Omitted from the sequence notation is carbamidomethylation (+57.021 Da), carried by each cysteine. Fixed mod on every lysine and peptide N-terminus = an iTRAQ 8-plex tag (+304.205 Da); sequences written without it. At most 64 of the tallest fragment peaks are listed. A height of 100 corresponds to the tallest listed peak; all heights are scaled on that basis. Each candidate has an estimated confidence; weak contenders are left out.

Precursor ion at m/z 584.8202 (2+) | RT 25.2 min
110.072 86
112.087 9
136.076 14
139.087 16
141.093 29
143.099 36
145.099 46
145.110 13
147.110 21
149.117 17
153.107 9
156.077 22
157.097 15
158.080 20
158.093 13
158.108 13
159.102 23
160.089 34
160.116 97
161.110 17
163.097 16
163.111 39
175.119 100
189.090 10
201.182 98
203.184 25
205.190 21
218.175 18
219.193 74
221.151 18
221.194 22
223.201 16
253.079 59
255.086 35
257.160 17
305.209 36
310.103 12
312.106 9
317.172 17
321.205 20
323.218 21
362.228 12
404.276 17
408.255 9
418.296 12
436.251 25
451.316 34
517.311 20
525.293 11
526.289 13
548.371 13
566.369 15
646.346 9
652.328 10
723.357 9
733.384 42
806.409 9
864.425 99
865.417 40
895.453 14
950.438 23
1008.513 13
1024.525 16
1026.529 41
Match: MSEATAVR
Posterior probability: 99%
Formula: C41[13C]7H85N14[15N]O16S | Precursor error: +2.9 ppm | Share of listed intensity explained: 16% | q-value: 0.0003 | Precursor neutral mass: 1167.626 Da | Stretches of unproven order: T5-A6
What each peak is: 112.087 [imm(R-NH3)], 158.093 [y1-NH3], 175.119 [y1], 257.160 [y2-NH3], 408.255 [a1], 436.251 [b1], 517.311 [y5], 646.346 [y6], 652.328 [b3], 723.357 [b4], 733.384 [y7], 806.409 [b5-H2O], 895.453 [b6]

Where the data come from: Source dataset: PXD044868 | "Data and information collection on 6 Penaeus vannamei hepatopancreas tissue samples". Sample source (organism): Penaeus vannamei. Experimental condition: material: hepatopancreas; treatment: white spot syndrome virus infection; time: 12 h post infection. Protease for the digest: trypsin. The data come from Q Exactive HF.